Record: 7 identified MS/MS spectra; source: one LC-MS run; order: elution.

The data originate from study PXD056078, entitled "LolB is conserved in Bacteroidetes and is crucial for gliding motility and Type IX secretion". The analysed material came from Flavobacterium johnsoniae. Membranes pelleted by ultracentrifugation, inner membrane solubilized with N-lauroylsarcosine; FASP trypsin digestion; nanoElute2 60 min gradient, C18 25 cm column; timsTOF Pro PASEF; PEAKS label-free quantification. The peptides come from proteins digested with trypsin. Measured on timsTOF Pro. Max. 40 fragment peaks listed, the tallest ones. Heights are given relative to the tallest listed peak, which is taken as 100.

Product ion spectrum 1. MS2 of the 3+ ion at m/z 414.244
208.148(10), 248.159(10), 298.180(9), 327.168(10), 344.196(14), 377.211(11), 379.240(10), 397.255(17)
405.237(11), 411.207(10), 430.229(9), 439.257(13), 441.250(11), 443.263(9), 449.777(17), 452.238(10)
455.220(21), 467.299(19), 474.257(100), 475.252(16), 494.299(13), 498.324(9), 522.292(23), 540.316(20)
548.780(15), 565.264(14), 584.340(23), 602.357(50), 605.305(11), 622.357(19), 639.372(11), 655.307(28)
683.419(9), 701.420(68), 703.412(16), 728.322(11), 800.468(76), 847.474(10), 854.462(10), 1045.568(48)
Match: KNTPVVKPETK
Posterior probability: 99%
PTMs: none; Elemental formula: C55H97N15O17; Bonds covered: 6 of 10; Measured neutral mass: 1239.710 Da; Order not shown by the fragments: K1-T3, P8-E9, T10-K11
Marked peaks:
y2: 248.159
b3-17: 327.168
b3: 344.196
b4: 441.250
y4: 474.257
b5: 540.316
y5-18: 584.340
y5: 602.357
b6-17: 622.357
b6: 639.372
y6-18: 683.419
y6: 701.420

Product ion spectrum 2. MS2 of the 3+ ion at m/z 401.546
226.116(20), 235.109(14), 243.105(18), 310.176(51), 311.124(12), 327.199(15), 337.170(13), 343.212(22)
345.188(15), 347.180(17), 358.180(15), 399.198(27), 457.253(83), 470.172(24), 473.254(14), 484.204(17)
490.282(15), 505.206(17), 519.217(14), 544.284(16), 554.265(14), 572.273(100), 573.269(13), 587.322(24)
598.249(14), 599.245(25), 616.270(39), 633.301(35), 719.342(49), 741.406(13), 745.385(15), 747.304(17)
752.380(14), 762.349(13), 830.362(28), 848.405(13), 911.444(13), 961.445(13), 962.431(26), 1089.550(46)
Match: IKNQFDFYK
Posterior probability: 99%
PTMs: none; Elemental formula: C58H83N13O15; Bonds covered: 6 of 8; Measured neutral mass: 1201.616 Da; Order not shown by the fragments: N3-Q4, Y8-K9
Marked peaks:
y2: 310.176
y3: 457.253
internal-NQFD: 505.206
y4-18: 554.265
y4: 572.273
y5: 719.342
y7: 961.445
y8: 1089.550

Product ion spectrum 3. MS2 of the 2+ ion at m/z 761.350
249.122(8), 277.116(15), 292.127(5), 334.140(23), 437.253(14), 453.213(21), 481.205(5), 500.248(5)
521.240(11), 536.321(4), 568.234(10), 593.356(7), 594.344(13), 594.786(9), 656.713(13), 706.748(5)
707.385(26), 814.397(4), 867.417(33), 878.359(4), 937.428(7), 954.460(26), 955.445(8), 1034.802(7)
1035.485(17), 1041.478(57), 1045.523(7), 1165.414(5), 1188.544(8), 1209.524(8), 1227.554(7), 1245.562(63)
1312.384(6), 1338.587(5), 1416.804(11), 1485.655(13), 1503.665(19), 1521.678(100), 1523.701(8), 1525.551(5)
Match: FEGFSSC[+57.0215]NGVYVR
Posterior probability: 99%
PTMs: carbamidomethylation on C7; Elemental formula: C67H96N18O21S; Bonds covered: 8 of 12; Measured neutral mass: 1520.685 Da; Order not shown by the fragments: F1-E2, N8-G9, Y11-R13
Marked peaks:
a2: 249.122
b2: 277.116
internal-GFS: 292.127
b3: 334.140
y3: 437.253
a4: 453.213
b4: 481.205
y9^2: 521.240
y4: 536.321
b5: 568.234
y10^2: 594.786
y6: 707.385
y7: 867.417
y8-17: 937.428
y8: 954.460
y9: 1041.478
y10: 1188.544
y11-18: 1227.554
y11: 1245.562
parent: 1521.678

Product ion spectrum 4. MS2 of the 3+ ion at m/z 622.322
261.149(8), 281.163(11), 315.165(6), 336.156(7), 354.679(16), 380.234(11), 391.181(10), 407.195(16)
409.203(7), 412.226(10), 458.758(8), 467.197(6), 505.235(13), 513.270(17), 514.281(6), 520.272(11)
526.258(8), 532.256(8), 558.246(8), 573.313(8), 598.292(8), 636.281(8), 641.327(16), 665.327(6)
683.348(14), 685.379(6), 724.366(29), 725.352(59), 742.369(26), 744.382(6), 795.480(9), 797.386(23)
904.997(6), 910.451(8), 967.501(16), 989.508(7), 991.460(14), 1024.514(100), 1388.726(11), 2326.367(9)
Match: QAVVDQTVGGINYLMEK
Posterior probability: 99%
PTMs: none; Elemental formula: C81H133N21O27S; Bonds covered: 9 of 16; Measured neutral mass: 1863.944 Da; Order not shown by the fragments: Q1-D5, G10-I11, M15-K17
Marked peaks:
b3-18: 281.163
internal-TVGG: 315.165
b4-18: 380.234
y3: 407.195
b5: 513.270
y4: 520.272
b6: 641.327
y5-18: 665.327
y5: 683.348
b7-18: 724.366
b7-17: 725.352
b7: 742.369
y6: 797.386
y8: 967.501
y9: 1024.514

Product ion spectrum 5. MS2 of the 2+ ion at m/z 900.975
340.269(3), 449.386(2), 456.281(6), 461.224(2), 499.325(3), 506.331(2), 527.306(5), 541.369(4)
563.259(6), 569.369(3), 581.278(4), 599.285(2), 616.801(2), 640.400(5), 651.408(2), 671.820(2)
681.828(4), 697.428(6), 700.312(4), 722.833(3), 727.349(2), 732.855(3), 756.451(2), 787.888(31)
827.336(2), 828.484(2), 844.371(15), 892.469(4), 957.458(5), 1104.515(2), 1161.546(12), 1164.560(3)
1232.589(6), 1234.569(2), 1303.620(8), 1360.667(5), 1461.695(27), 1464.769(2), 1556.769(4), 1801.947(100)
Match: ILITGAAGFLGSHLC[+57.0215]DR
Posterior probability: 99%
PTMs: carbamidomethylation on C15; Elemental formula: C79H129N23O23S; Bonds covered: 11 of 16; Measured neutral mass: 1799.935 Da; Order not shown by the fragments: G11-S12, L14-R17
Marked peaks:
a6: 541.369
y4: 563.259
b6: 569.369
y10^2: 581.278
y11^2: 616.801
b7: 640.400
y13-18^2: 671.820
b8: 697.428
y5: 700.312
y14-17^2: 722.833
y15^2: 787.888
y7-17: 827.336
y7: 844.371
parent-17^2: 892.469
y8: 957.458
y9: 1104.515
y10: 1161.546
y11: 1232.589
y12: 1303.620
y13: 1360.667
y14: 1461.695
y15-18: 1556.769

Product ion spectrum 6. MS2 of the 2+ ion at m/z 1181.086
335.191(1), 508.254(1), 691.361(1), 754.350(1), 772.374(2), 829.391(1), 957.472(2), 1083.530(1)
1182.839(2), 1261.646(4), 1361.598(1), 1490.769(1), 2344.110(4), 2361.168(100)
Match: FGGFVTYTNLQSNIQDQISTK
Posterior probability: 90%
PTMs: none; Elemental formula: C105H161N27O35; Bonds covered: 5 of 20; Measured neutral mass: 2360.157 Da; Order not shown by the fragments: F1-V5, T6-Y7, T8-L10, Q11-Q15, D16-I18, S19-K21
Marked peaks:
y3: 335.191
b5: 508.254
y6: 691.361
b7-18: 754.350
b7: 772.374
b10-17: 1083.530
y11: 1261.646
parent: 2361.168

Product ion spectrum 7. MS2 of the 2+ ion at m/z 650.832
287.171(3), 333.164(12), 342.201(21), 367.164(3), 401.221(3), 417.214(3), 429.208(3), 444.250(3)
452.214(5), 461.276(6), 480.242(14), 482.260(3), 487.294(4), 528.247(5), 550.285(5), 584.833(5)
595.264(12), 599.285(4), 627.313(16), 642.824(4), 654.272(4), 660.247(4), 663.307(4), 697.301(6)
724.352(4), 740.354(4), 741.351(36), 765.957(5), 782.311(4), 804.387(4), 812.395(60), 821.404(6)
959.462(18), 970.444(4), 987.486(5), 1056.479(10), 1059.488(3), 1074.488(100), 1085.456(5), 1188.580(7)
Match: LLDFANFFDAK
Posterior probability: 99%
PTMs: none; Elemental formula: C63H89N13O17; Bonds covered: 6 of 10; Measured neutral mass: 1299.649 Da; Order not shown by the fragments: F8-K11
Marked peaks:
b3: 342.201
y4: 480.242
y5: 627.313
y6: 741.351
b7-17: 804.387
y7: 812.395
b7: 821.404
y8: 959.462
y9-18: 1056.479
y9: 1074.488